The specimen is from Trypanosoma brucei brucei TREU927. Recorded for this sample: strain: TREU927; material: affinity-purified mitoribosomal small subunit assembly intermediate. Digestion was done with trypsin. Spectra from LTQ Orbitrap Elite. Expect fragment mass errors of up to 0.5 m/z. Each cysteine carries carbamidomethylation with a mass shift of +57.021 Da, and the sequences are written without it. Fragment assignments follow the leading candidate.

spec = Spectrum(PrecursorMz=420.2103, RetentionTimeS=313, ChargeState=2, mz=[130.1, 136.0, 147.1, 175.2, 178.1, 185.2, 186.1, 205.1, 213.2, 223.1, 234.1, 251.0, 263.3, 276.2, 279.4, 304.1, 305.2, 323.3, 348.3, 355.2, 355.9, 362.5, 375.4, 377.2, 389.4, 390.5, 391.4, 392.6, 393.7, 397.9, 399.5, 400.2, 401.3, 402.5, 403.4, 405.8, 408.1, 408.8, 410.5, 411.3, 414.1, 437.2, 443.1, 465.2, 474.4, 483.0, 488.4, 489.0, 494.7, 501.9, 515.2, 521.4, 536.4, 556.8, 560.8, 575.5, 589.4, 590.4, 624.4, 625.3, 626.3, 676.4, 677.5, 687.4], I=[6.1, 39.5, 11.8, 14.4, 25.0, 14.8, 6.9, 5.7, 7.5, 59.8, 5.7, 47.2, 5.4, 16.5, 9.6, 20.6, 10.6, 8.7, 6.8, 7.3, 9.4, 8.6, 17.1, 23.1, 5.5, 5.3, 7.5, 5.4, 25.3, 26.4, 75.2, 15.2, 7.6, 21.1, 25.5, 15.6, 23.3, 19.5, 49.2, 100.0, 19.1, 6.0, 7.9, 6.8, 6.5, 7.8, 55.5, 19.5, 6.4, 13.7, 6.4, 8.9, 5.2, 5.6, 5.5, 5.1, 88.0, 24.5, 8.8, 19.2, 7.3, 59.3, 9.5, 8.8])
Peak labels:
ion	m/z
y1-NH3	130.1
y1	147.1
a2	223.1
y2	276.2
b3-H2O	348.3
y3	375.4
prec-H2O 2+	411.3
a4	437.2
b4	465.2
y4	474.4
y5	589.4
y5 isotope	590.4
y6	676.4
y6 isotope	677.5
Call: YSDVVEK
Est. probability: 99%
Other possibilities: none in contention
PTMs: none
Molecular formula: C37H58N8O14
Calculated monoisotopic mass: 838.4072 Da
Matched intensity: 34%
Bonds covered: 6 of 6
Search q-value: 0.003
Protein: 60S ribosomal protein L13a, putative (Tb04.26G5.360, Q585J5)
Organism: Trypanosoma brucei